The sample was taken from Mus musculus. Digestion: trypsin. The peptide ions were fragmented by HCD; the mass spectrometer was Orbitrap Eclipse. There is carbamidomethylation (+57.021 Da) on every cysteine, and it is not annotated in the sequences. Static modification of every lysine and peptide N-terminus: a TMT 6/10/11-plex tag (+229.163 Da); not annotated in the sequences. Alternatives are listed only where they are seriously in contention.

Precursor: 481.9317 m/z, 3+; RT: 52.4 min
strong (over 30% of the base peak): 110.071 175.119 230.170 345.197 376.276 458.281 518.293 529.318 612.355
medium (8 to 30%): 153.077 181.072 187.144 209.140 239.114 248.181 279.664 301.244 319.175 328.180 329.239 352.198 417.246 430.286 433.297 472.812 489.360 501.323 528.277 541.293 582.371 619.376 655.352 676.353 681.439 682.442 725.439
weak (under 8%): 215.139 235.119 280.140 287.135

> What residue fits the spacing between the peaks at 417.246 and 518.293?
A residue mass of 101.048, that of threonine (T), matches the observed gap of 101.047.

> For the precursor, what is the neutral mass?
Neutral mass: 1442.773 Da; formula: (m/z − 1.00728) × 3.

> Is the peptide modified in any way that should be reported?
Yes. To be listed: oxidation on M4.

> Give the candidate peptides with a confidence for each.
VEAM[+15.9949]LHTLER [near certain]

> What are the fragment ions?
m/z 110.071: imm H
m/z 175.119: y1
m/z 187.144: int TL-CO
m/z 215.139: int TL
m/z 230.170: whole tag
m/z 239.114: int HT
m/z 287.135: y2-NH3
m/z 301.244: a1
m/z 319.175: y5-H2O^2+
m/z 328.180: y5^2+
m/z 329.239: b1
m/z 352.198: int LHT
m/z 417.246: y3
m/z 430.286: a2
m/z 458.281: b2
m/z 501.323: a3
m/z 518.293: y4
m/z 529.318: b3
m/z 612.355: b4-CH4SO
m/z 655.352: y5
m/z 676.353: b4
m/z 725.439: b5-CH4SO

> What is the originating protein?
Metabotropic glutamate receptor 5 (Grm5, Q3UVX5), residues 69 to 78.

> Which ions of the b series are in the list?
b1, b2, b3 and b4.